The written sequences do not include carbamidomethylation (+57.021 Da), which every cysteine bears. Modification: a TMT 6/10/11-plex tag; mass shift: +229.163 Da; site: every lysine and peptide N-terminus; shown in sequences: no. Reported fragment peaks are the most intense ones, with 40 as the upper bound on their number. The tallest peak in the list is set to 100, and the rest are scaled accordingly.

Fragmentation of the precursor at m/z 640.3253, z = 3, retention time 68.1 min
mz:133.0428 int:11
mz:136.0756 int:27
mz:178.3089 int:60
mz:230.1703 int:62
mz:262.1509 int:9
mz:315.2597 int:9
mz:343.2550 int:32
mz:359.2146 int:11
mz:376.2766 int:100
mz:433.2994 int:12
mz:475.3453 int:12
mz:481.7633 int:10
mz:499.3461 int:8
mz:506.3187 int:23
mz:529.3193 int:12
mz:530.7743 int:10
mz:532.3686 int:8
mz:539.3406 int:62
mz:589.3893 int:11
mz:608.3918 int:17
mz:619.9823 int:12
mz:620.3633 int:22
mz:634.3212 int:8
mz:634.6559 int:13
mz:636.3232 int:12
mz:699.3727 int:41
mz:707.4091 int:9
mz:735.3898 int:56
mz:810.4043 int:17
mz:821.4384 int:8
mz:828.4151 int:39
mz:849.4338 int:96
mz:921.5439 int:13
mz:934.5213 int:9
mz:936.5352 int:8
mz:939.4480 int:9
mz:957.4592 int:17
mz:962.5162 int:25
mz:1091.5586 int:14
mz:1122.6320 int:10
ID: LYNDNLEECYK, 99%
Modifications: only the fixed ones | Molecular formula: C79[13C]8H133N17[15N]2O27S | Monoisotopic mass: 1917.9548 Da | Measured neutral mass: 1917.954 Da | Residues whose order the peaks leave open: none
Interpreted peaks:
mz:133.0428 int:11 Imm-C(cam)
mz:136.0756 int:27 Imm-Y
mz:178.3089 int:60 none
mz:230.1703 int:62 cleaved tag
mz:262.1509 int:9 none
mz:315.2597 int:9 a1
mz:343.2550 int:32 b1
mz:359.2146 int:11 none
mz:376.2766 int:100 y1
mz:433.2994 int:12 none
mz:475.3453 int:12 none
mz:481.7633 int:10 none
mz:499.3461 int:8 none
mz:506.3187 int:23 b2
mz:529.3193 int:12 none
mz:530.7743 int:10 none
mz:532.3686 int:8 none
mz:539.3406 int:62 y2
mz:589.3893 int:11 none
mz:608.3918 int:17 none
mz:619.9823 int:12 none
mz:620.3633 int:22 b3
mz:634.3212 int:8 precursor-18^3
mz:634.6559 int:13 precursor-17^3
mz:636.3232 int:12 none
mz:699.3727 int:41 y3
mz:707.4091 int:9 none
mz:735.3898 int:56 b4
mz:810.4043 int:17 y4-18
mz:821.4384 int:8 a5
mz:828.4151 int:39 y4
mz:849.4338 int:96 b5
mz:921.5439 int:13 none
mz:934.5213 int:9 a6
mz:936.5352 int:8 none
mz:939.4480 int:9 y5-18
mz:957.4592 int:17 y5
mz:962.5162 int:25 b6
mz:1091.5586 int:14 b7
mz:1122.6320 int:10 none

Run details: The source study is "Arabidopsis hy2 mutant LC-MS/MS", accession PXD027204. Sample from Arabidopsis thaliana. Sample conditions: strain: Col-4; material: seedlings; genotype: wild type; medium: half-strength Murashige and Skoog, 1% sucrose, agar; fraction: 5. Protein cleavage by trypsin. The instrument in this experiment was Orbitrap Fusion Lumos; ions were fragmented by HCD.